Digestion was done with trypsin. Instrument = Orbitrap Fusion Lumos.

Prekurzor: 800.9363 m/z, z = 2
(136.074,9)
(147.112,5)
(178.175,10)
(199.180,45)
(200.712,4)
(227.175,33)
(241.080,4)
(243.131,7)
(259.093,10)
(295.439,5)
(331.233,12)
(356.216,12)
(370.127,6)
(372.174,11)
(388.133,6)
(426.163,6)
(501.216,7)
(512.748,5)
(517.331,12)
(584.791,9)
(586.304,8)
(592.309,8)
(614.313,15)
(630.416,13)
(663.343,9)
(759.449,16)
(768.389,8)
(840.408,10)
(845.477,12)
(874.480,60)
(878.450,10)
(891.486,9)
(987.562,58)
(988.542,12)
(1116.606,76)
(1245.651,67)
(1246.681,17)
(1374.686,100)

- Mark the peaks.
  147.112 [y1]; 331.233 [y3]; 517.331 [y5]; 630.416 [y6]; 759.449 [y7]; 874.480 [y8]; 987.562 [y9]; 1116.606 [y10]; 1245.651 [y11]; 1374.686 [y12]; 227.175 [b2]; 356.216 [b3]; 614.313 [y11-H2O++]; 199.180 [a2]; 241.080 [internal-EE-H2O]; 243.131 [internal-LE]; 259.093 [internal-EE]; 372.174 [internal-LEE]; 388.133 [internal-EEE]; 501.216 [internal-LEEE]

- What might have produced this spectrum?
  * LLEEEIDELSVALK, 99%

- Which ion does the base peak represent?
  It is y12 at m/z 1374.686: the last 12 residues (EEEIDELSVALK), charge 1+.

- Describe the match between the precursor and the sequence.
  Expected m/z 800.9376; deviation -1.7 ppm.

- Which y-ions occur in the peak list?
  y1, y3, y5, y6, y7, y8, y9, y10, y11 and y12.